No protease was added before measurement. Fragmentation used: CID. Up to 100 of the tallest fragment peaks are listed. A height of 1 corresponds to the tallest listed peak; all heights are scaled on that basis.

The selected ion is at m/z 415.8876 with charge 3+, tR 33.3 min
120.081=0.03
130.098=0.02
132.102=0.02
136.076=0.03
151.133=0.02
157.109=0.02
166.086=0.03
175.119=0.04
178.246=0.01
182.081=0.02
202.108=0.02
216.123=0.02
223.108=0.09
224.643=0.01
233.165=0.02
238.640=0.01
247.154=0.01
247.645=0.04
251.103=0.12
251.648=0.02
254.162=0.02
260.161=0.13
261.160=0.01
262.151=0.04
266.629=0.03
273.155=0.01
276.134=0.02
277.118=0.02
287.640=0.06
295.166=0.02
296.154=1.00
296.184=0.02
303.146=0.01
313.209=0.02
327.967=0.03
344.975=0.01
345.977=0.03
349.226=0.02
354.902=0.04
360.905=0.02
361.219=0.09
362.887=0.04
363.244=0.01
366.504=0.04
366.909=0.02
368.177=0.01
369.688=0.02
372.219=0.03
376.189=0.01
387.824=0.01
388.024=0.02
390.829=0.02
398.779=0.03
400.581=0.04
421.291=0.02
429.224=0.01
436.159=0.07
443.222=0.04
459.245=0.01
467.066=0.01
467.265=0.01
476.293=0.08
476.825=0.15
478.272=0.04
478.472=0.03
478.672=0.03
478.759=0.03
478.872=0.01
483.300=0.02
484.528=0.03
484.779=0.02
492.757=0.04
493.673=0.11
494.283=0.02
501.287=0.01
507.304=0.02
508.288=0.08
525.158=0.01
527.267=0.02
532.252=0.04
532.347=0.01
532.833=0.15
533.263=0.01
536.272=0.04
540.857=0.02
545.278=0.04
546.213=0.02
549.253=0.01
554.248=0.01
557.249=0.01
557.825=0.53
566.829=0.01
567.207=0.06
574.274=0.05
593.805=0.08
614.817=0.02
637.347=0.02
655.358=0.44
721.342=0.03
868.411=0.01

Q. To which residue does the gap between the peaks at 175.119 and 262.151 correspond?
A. They sit 87.032 apart, and that matches serine (S) (residue mass 87.032).

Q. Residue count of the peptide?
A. 9 amino acid residues.

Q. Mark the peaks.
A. y1 (175.119), y2 (262.151), y3 (361.219), y4 (508.288), y5 (655.358), y8^2 (545.278), b2 (313.209), b2^2 (157.109), b3^2 (238.640), b4^2 (296.154), b5^2 (369.688), b6^2 (443.222), b7^2 (492.757), b8^2 (536.272), y5-H2O (637.347), b2-NH3 (296.184), b3-NH3 (459.245), b4-NH3 (574.274), b4-NH3^2 (287.640), b5-NH3 (721.342), b6-NH3 (868.411), b8-H2O^2 (527.267), Imm-F (120.081), Imm-Y (136.076)

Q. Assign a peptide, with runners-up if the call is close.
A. RRYDFFVSR - confident

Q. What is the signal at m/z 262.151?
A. It is y2 at m/z 262.151: the last 2 residues (SR), charge 1+.

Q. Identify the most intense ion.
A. The annotation at m/z 296.154 is b4^2, which stands for the first 4 residues (RRYD), charge 2+.

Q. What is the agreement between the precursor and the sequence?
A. Taking 415.8878 as the calculated m/z, the error equals -0.4 ppm.